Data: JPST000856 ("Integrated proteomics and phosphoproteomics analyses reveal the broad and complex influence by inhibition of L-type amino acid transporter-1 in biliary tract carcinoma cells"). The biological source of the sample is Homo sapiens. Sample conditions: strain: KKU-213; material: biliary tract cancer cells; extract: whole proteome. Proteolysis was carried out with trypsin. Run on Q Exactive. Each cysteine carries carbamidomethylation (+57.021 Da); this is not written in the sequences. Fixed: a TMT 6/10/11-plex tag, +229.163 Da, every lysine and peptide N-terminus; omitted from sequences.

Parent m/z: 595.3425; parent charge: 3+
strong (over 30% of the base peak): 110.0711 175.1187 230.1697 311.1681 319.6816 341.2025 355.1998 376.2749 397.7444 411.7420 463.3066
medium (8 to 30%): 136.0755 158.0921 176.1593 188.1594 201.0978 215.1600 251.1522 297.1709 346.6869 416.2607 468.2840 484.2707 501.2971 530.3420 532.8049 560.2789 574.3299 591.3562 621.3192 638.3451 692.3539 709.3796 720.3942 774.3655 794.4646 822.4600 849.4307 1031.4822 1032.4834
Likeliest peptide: RDHALLEEQSK
Confidence: 99%
Modifications: only the fixed ones
Theoretical neutral mass: 1782.9994 Da
Backbone bonds with an ion: 8 of 10
Neutral mass: 1783.006 Da
Labelled peaks: intact tag at 230.1697; y_1 at 376.2749; immonium H at 110.0711; y_2 at 463.3066; b_5(2+) at 411.7420; b_4(2+) at 355.1998; b_3-NH3(2+) at 311.1681; b_3(2+) at 319.6816; b_4-NH3(2+) at 346.6869; b_2(2+) at 251.1522; b_2-NH3 at 484.2707; b_2 at 501.2971; b_6(2+) at 468.2840; b_7(2+) at 532.8049